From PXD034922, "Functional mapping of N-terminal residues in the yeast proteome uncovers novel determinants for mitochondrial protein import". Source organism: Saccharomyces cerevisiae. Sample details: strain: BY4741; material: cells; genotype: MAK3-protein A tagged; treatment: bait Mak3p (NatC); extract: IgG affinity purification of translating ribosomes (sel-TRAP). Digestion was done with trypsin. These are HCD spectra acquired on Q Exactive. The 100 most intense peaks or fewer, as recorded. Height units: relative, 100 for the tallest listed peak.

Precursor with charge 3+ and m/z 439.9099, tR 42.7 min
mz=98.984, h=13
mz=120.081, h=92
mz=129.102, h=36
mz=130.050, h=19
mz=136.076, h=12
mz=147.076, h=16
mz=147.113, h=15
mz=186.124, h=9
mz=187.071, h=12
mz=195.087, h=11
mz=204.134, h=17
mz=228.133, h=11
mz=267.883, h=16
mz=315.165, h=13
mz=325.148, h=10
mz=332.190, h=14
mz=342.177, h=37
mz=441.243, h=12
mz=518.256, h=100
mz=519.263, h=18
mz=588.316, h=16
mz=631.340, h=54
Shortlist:
1) LNNVFVIGEQGK [99%]
PTMs: none
Chemical formula: C59H96N16O18
Calculated mass: 1316.7089 Da
Intensity explained: 82%
Order not fixed by the main ion series: L1-N2, V4-F5, G8-E9
What each peak is:
m/z 120.08: Imm-F
m/z 129.10: y(1)-H2O
m/z 147.11: y(1)
m/z 186.12: y(2)-H2O
m/z 187.07: internal GE
m/z 204.13: y(2)
m/z 228.13: b(2)
m/z 315.17: y(3)-NH3
m/z 325.15: b(3)-NH3
m/z 332.19: y(3)
m/z 342.18: b(3)
m/z 518.26: y(5)
m/z 519.26: y(5) isotope
m/z 588.32: b(5)
m/z 631.34: y(6)